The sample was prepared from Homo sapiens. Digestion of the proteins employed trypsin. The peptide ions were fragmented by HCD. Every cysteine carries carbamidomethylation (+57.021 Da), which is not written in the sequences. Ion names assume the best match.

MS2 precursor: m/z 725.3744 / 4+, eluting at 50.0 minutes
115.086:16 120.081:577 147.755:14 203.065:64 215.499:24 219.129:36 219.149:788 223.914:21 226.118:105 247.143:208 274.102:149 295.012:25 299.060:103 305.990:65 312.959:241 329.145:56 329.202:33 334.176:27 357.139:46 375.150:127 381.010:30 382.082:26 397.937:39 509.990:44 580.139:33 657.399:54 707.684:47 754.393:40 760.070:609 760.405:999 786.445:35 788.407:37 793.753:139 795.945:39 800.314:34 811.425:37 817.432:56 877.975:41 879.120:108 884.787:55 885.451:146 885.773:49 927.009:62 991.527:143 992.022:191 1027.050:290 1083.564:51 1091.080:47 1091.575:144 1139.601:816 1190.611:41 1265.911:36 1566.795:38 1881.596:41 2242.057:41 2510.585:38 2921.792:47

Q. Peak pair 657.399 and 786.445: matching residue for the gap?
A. The gap amounts to 129.046; the matching residue is glutamate (E) at residue mass 129.043.

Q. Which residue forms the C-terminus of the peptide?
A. Arginine, i.e. R.

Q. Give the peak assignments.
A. 657.399 y6 | 329.202 y6^2+ | 786.445 y7 +E | 795.945 y13^2+ | 927.009 y15^2+ +VY | 991.527 y16^2+ +E | 1027.050 y17^2+ +A | 1091.080 y18^2+ +Q | 1139.601 y19^2+ +P | 760.070 y19^3+ | 793.753 y20^3+ +T | 817.432 y21^3+ +A | 884.787 y23^3+ +SD | 247.143 b2 +FV | 334.176 b3 +S | 2242.057 b19 | 219.149 a2 | 203.065 internal SD | 226.118 internal PQ | 274.102 internal SDA | 329.145 internal QAE | 375.150 internal SDAT | 120.081 imm. F | 760.405 y19^3+ M+1 | 992.022 y16^2+ M+1

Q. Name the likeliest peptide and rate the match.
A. FVSDATPQAEVYLRMYQLESGKLPR
Probability: 0.99
Next best: none found

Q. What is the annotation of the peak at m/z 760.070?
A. The peak at m/z 760.070 is y19^3+: the last 19 residues (PQAEVYLRMYQLESGKLPR), charge 3+.